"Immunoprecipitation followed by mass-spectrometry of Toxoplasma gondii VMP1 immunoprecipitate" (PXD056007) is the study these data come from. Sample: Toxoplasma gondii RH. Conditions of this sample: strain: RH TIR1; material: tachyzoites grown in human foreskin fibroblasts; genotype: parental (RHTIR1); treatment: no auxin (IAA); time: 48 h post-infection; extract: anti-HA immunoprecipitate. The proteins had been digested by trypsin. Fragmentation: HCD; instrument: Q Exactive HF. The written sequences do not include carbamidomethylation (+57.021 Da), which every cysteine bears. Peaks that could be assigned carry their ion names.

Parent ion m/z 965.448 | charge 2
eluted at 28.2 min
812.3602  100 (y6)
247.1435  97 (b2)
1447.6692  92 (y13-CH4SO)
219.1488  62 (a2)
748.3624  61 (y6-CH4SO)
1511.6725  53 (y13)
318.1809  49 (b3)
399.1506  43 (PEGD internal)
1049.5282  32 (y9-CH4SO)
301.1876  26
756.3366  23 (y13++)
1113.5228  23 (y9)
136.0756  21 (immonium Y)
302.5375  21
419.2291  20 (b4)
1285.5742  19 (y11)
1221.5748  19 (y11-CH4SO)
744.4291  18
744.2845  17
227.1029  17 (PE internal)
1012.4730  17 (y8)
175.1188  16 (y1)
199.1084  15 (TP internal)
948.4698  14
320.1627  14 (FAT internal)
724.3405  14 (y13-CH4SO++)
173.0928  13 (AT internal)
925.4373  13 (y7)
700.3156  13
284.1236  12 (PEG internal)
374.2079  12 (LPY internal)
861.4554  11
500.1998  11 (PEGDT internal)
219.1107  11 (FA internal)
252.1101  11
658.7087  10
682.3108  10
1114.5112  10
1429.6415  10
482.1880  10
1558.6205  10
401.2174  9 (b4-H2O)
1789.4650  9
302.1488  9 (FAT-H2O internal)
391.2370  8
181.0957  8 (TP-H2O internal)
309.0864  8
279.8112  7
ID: VFATPEGDTSLPYTM[Oxidation]ER
Estimated confidence: confident
Elemental formula: C84H128N20O30S
Bonds covered: 9 of 16
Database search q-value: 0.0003
From protein: Rhoptry kinase family protein ROP11 (Incomplete catalytic triad) (BN1205_068600, B9Q8A9)
Location: 169-185
Species: Toxoplasma gondii
Observed mass: 1928.881 Da
Residues whose order the peaks leave open: V1-F2, P5-E6, G7-D8, P12-E16